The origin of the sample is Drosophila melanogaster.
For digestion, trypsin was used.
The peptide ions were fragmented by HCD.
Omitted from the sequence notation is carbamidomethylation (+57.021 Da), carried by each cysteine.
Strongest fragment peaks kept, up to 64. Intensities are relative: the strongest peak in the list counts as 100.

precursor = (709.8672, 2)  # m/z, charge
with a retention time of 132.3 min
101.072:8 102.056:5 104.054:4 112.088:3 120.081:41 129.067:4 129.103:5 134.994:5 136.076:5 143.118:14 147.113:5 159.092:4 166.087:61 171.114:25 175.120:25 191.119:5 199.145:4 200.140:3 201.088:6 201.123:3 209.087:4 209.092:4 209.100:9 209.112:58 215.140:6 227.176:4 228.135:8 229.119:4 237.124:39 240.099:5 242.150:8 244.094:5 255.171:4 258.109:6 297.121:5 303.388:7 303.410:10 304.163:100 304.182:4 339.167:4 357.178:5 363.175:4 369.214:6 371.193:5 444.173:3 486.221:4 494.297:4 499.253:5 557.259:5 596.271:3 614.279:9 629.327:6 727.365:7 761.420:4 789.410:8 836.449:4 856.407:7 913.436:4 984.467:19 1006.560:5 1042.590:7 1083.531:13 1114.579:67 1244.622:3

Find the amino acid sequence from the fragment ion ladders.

The precursor's neutral mass is 1417.720 Da, given m/z 709.8672 and charge 2+.

b series, read from the N-terminus, starting from a proton (1.007):
b2 171.114: +170.107 = perhaps A + V, or G + L/I (order unknown)
b3 242.150: +71.036 = A
b4 371.193: +129.043 = E
b5 499.253: +128.060 = Q
b6 614.279: +115.026 = D
b7 727.365: +113.086 = L/I
b8 856.407: +129.042 = E
b9 984.467: +128.060 = Q
b10 1083.531: +99.064 = V
Step from the last b ion to MH+ less water: 317.19 = residues left unassigned

The steps fix <gap 170.107>AEQDLEQV<gap 317.19>, where a mass stands for residues that they leave open. Leu and Ile weigh the same, so both are written L.

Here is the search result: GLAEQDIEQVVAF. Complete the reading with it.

GL weighs 170.106, for the gap of 170.107.
VAF weighs 317.174, for the gap of 317.19.
Whole peptide: calculated 1417.709 Da, measured 1417.720.

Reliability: almost certain, 99%
Annotation:
y1: 166.09
imm F: 120.08
y2: 237.12
b2: 171.11
b9: 984.47
a2: 143.12
b10: 1083.53
b6: 614.28
imm Q: 101.07
b3: 242.15
b8: 856.41
b7: 727.37
b5: 499.25
imm E: 102.06
int. QDI: 357.18
b4: 371.19
int. EQDI: 486.22
int. AEQD: 444.17
b6-H2O: 596.27